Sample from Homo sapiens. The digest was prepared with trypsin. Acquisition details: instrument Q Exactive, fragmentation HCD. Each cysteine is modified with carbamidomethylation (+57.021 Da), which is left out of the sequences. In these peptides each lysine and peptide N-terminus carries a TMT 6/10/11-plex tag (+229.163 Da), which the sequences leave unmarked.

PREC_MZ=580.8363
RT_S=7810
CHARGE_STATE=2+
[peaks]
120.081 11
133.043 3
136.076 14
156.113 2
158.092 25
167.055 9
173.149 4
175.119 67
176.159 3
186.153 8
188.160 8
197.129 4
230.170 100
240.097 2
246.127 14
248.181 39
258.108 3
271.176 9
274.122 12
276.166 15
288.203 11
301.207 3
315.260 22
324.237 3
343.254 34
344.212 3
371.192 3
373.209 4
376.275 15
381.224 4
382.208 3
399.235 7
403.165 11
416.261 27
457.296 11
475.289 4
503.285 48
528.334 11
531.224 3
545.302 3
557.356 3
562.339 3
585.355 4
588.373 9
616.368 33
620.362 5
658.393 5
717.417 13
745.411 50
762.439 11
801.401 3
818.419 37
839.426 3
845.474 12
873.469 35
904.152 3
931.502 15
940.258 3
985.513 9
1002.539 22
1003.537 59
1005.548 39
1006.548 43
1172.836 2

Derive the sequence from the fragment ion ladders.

The neutral mass calculated from the precursor m/z 580.8363 and charge 2+ is 1159.658 Da.

From the C-terminus, the y series, with water plus one proton (19.018) as its origin:
y1 175.119: +156.101 = R
y2 288.203: +113.084 = L/I
y3 416.261: +128.058 = Q
y4 545.302: +129.041 = E
y5 658.393: +113.091 = L/I
y6 818.419: +160.026 = C(+57.02)
MH+ - last y ion: 342.25 = L/I with the terminal +229.16

Start at 1.007 (a proton) and follow the b series from the N-terminus:
b1 343.254: +342.247 = L/I with the terminal +229.16
b2 503.285: +160.031 = C(+57.02)
b3 616.368: +113.083 = L/I
b4 745.411: +129.043 = E
b5 873.469: +128.058 = Q
How far from the last b ion to MH+ minus water? 269.19 = tentatively L/I + R, order unknown

matched_peptide = ICLEQLR; calculated_mass = 1159.659 Da. Caveat: nothing in these steps tells L from I.

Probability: 0.99
Peak assignments:
imm(C(cam)): 133.043
y1-NH3: 158.092
y1: 175.119
tag ion: 230.170
internal EQ-H2O: 240.097
internal CL-CO: 246.127
internal EQ: 258.108
y2-NH3: 271.176
internal CL: 274.122
y2: 288.203
a1: 315.260
b1: 343.254
internal LEQ: 371.192
y3-NH3: 399.235
internal CLE: 403.165
y3: 416.261
a2: 475.289
b2: 503.285
internal CLEQ: 531.224
y4: 545.302
a3: 588.373
b3: 616.368
y5: 658.393
a4: 717.417
b4: 745.411
y6: 818.419
a5: 845.474
b5: 873.469